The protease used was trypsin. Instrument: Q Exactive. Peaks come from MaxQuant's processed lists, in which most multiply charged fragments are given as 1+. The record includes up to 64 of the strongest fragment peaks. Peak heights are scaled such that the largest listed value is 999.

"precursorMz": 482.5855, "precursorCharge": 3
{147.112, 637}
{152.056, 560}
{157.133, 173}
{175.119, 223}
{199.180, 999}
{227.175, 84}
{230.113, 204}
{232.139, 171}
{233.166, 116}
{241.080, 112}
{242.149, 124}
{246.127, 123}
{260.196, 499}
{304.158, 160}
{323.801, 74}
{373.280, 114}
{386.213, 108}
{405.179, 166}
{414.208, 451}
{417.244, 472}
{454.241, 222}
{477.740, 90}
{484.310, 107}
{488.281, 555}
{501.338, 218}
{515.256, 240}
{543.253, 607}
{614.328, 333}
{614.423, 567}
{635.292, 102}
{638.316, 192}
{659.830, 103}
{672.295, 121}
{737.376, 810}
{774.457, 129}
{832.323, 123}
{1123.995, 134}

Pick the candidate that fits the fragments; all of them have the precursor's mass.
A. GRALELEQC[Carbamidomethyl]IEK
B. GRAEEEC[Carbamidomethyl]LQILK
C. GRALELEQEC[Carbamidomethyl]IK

B; GRAEEEC[Carbamidomethyl]LQILK. b and y ions that find a matching peak: 1 for A, 10 for B and 2 for C.

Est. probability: 99%
Peak assignments:
mz,ion
147.11,y1
543.25,b5
614.42,y5
260.20,y2
414.21,b4
515.26,a5
501.34,y4
774.46,y6
832.32,b7
672.30,b6
373.28,y3
386.21,a4
484.31,y4-NH3